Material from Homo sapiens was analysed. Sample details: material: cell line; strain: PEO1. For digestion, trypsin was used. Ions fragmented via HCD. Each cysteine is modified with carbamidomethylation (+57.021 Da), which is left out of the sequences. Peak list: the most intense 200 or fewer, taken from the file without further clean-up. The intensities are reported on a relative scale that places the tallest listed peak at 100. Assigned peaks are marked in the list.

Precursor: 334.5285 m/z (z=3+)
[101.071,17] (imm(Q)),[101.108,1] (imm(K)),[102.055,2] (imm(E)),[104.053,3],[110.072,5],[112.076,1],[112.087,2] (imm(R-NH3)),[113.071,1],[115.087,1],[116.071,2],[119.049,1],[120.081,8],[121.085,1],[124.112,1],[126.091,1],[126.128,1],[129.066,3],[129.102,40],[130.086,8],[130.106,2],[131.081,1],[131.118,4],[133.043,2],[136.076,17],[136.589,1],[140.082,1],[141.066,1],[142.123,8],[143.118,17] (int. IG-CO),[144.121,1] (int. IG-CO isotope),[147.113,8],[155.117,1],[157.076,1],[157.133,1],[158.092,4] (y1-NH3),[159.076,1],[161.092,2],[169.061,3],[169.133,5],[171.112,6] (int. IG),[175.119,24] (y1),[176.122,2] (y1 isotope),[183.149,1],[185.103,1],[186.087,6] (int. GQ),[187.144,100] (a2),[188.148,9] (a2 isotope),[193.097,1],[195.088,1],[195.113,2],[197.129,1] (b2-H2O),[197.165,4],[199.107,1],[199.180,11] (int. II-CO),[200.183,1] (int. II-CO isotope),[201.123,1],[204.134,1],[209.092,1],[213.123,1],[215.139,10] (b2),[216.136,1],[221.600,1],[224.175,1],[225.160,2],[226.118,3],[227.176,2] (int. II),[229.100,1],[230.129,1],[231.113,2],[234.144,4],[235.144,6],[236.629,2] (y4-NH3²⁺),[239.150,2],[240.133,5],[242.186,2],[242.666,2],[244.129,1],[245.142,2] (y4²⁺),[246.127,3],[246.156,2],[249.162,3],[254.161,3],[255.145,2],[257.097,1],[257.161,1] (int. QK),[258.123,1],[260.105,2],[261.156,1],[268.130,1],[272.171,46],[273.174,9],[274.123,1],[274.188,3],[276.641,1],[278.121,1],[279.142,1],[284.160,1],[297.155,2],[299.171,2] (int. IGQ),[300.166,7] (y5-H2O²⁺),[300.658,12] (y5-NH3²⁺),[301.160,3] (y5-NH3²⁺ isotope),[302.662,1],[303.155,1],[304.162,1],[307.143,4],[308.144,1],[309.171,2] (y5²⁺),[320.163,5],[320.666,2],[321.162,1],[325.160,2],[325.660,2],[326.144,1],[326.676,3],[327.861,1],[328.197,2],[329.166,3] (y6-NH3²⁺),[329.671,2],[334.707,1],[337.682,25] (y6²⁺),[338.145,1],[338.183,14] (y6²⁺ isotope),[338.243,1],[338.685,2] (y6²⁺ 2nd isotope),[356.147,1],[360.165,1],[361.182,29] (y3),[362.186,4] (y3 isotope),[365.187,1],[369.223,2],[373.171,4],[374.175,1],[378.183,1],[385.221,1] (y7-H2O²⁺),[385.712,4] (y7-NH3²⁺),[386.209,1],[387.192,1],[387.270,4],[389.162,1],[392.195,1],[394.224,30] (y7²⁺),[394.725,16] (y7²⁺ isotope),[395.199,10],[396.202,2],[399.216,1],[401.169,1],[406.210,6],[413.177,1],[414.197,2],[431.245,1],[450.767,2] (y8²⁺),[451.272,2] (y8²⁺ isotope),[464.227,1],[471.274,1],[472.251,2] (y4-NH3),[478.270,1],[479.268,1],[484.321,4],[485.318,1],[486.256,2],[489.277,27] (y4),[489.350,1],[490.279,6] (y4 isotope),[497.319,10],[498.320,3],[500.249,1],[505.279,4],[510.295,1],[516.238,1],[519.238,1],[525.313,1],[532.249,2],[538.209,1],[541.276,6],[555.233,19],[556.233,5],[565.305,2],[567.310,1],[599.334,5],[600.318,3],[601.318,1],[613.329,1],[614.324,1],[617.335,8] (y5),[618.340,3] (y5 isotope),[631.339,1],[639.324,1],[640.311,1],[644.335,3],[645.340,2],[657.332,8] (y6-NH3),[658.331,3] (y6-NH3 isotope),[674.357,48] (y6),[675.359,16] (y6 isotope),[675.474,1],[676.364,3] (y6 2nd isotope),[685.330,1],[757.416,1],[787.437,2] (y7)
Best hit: TIIGQKGER
Reliability: 0.99
PTMs: none; Molecular formula: C42H76N14O14; Calculated mass: 1000.5665 Da; Intensity explained: 55%; Order not fixed by the main ion series: G7-E8